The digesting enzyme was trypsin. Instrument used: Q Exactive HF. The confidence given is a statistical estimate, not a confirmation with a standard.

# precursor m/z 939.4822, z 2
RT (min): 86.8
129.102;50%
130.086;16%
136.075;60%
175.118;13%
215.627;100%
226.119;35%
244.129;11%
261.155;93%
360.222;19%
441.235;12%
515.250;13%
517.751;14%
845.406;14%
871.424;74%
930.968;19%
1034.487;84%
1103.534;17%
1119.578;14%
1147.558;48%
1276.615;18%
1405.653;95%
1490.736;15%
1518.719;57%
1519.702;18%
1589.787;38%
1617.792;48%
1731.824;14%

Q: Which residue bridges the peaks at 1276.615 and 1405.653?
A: The gap equals 129.038 and corresponds to glutamate (E), which has a residue mass of 129.043.

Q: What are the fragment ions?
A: y2 +NK = 261.155; y3 +V = 360.222; b5 = 515.250; b8 +QID = 871.424; b9 +Y = 1034.487; b9^2+ = 517.751; b10 +I = 1147.558; b11 +E = 1276.615; b12 +E = 1405.653; b13 +L = 1518.719; b14 +V = 1617.792; b15 +N = 1731.824; y1-H2O = 129.102; y1-NH3 = 130.086; y2-NH3 = 244.129; a10 = 1119.578; a13 = 1490.736; prec-NH3^2+ = 930.968; Y immonium = 136.075

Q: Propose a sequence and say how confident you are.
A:
#1 RSAAEQIDYIEELVNK [99%]

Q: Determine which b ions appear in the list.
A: b5, b8, b9, b10, b11, b12, b13, b14 and b15.

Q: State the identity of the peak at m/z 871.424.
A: The signal at m/z 871.424 corresponds to b8, namely the first 8 residues (RSAAEQID), charge 1+.